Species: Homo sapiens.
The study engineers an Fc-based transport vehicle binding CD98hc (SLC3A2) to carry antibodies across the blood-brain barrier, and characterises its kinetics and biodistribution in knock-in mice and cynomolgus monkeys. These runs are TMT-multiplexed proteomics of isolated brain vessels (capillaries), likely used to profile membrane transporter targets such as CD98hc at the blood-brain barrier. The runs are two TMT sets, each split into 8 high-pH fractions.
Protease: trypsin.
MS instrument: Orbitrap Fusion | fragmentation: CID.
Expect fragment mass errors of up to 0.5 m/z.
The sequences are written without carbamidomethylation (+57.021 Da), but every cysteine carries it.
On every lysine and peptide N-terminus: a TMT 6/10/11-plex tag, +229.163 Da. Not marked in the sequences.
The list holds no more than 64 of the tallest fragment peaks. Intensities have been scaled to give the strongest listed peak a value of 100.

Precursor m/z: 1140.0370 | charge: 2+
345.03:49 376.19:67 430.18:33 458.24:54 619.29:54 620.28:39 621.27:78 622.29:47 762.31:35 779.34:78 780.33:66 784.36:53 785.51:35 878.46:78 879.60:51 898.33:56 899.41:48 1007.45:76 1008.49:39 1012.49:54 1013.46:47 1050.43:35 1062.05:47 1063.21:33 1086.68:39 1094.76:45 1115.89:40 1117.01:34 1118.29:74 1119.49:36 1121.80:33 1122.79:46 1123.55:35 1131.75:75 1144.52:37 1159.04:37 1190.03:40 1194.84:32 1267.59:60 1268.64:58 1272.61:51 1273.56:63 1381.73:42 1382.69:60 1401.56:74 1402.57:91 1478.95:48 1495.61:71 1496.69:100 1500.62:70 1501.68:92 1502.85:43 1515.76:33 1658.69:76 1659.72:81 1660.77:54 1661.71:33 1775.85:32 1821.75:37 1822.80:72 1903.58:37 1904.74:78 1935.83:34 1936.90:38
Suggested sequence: DIYYNNMEEVCGGEK [high]
Elemental formula: C92[13C]8H153N21[15N]2O33S2
Mass error: -2.5 ppm
Matched intensity: 44%
Cleavages seen: 11 of 14
Protein: Atlastin-3 (ATL3, Q6DD88)
Observed mass: 2278.059 Da
Matched peaks: y12 iso1 at 1659.72; b3 at 621.27; y6 at 878.46; y5 at 779.34; y12 at 1658.69; y7 at 1007.45; b9 at 1401.56; y11 at 1495.61; b10 at 1500.62; y1 at 376.19; y9 at 1267.59; y9 iso1 at 1268.64; b5 at 898.33; b2 at 458.24; b6 at 1012.49; y4 at 619.29; b4 at 784.36; y6 iso1 at 879.60; b8 at 1272.61; b1 at 345.03; y10 at 1381.73; y7 iso1 at 1008.49; y13 at 1821.75; b4 iso1 at 785.51; a2 at 430.18